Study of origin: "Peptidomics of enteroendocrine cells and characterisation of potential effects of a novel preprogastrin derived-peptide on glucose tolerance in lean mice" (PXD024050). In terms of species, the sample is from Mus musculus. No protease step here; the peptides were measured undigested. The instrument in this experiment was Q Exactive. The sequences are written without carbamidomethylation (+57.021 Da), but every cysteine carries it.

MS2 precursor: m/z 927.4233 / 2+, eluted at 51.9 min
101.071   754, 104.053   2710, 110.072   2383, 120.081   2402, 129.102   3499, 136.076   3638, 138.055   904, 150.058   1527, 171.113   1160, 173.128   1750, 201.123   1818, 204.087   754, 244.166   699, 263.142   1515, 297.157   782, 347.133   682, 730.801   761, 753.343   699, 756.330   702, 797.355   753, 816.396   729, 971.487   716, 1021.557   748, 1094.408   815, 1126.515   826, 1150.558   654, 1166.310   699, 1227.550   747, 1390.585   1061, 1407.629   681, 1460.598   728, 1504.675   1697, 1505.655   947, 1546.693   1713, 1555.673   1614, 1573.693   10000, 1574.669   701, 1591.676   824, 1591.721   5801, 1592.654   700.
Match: IGMESAGIHETTYNSIM (90%)
Modifications: none; Formula: C78H124N20O28S2; Bonds covered: 6 of 16; Order not fixed by the main ion series: I1-G2, M3-T11, Y13-N14
What each peak is: imm. M (104.05), imm. H (110.07), imm. Y (136.08), y1 (150.06), b2 (171.11), internal SI-CO (173.13), internal SI (201.12), y2 (263.14), b11 (1126.52), b12 (1227.55), b14 (1504.68), b15-H2O (1573.69), b15-NH3 (1574.67), b15 (1591.72)